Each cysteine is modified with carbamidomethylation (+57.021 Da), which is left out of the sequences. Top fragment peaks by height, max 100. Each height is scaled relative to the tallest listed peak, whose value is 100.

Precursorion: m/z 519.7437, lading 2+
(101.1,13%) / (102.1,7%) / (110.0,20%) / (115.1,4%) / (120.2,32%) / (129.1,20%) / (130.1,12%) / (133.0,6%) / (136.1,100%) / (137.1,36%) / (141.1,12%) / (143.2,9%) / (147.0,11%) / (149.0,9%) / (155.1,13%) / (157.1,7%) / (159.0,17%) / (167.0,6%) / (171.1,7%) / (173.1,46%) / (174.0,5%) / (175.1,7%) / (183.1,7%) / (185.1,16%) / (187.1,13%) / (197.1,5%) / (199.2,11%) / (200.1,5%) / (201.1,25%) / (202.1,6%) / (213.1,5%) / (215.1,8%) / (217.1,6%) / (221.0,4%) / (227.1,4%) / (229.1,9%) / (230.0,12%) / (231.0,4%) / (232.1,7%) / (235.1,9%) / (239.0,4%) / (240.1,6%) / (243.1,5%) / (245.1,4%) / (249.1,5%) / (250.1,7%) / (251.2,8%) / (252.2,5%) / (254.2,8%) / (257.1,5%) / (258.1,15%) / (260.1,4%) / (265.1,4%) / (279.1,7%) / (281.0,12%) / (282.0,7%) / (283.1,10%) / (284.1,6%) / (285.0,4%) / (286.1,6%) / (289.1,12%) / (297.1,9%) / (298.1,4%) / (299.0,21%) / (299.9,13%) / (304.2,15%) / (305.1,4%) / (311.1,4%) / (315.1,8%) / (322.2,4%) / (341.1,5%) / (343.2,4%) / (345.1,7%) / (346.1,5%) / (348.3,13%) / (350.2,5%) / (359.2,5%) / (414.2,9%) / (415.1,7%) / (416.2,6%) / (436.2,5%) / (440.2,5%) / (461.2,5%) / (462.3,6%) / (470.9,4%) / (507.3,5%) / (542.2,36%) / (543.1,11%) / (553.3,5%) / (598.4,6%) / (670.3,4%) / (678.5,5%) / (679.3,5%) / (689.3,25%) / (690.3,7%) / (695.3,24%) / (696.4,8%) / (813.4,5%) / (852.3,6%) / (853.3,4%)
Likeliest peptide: ADYFGACVK[+8.0142]
Chance of being right: 0.99
Other contenders: none in contention
Calculated mass: 1037.4732 Da
Error: -0.3 ppm
Matched intensity: 28%
Cleavages seen: 6 of 8
Protein's organism: Homo sapiens
Neutral mass: 1037.473 Da
Order taken from the database: A1-D2, G5-A6
Peak identities: 155.1 is y1, 254.2 is y2, 414.2 is y3, 542.2 is y5, 689.3 is y6, 852.3 is y7, 187.1 is b2, 350.2 is b3, 159.0 is a2, 120.2 is imm. F, 136.1 is imm. Y, 543.1 is y5 isotope, 690.3 is y6 isotope, 853.3 is y7 isotope

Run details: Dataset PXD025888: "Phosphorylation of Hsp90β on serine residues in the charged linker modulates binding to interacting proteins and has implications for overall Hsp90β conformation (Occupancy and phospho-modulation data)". Species sampled: Homo sapiens. The mass spectrometer used for acquisition was Orbitrap Fusion. Fragment tolerance: 0.5 m/z.